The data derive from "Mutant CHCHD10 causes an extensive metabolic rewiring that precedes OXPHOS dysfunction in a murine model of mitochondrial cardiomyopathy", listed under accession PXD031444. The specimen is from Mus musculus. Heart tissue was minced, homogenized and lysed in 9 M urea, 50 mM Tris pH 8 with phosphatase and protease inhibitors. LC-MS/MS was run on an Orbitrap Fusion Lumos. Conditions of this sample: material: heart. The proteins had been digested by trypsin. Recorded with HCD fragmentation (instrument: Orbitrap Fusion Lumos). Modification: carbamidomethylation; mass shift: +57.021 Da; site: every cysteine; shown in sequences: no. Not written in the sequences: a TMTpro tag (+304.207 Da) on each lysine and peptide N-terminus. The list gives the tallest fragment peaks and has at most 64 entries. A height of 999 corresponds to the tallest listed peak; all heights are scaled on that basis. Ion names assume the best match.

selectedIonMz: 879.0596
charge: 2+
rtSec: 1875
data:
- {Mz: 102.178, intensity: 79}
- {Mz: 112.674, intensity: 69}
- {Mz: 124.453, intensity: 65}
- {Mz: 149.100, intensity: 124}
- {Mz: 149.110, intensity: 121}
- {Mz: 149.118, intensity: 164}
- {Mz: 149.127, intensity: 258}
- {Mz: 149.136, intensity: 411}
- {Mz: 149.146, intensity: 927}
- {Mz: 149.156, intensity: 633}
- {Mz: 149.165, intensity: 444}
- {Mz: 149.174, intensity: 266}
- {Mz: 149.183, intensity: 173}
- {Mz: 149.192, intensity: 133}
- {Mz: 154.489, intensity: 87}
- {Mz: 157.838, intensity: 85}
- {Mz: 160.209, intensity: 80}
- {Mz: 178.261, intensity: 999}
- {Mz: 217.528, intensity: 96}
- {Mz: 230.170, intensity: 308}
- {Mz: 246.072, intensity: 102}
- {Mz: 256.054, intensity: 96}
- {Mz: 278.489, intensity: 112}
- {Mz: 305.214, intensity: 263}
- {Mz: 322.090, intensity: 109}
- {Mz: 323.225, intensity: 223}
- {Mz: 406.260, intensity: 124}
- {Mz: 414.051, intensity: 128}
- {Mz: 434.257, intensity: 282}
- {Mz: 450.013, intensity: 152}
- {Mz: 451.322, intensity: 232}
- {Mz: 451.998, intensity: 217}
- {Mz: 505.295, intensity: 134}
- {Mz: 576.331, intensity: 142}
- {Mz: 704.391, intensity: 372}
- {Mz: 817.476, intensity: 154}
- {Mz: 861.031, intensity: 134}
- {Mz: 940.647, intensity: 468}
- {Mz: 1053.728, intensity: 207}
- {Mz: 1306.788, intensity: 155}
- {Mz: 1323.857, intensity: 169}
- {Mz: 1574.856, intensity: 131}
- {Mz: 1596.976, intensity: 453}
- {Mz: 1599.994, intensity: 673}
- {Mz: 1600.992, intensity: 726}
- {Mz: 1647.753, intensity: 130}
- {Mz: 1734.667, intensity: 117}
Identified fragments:
451.322: y1
940.647: y3
1053.728: y4
1323.857: y7
434.257: b1
505.295: b2
576.331: b3
704.391: b4
817.476: b5
1306.788: b7
406.260: a1
305.214: intact tag
Top candidate: EAAQLGKK (99%)
Calculated monoisotopic mass: 1756.1029 Da
Share of listed intensity explained: 23%
Bonds covered: 6 of 7
Protein match: Thioredoxin reductase 2, mitochondrial (Txnrd2, Q9JLT4)
Protein's organism: Mus musculus
Residues whose order the peaks leave open: G6-K7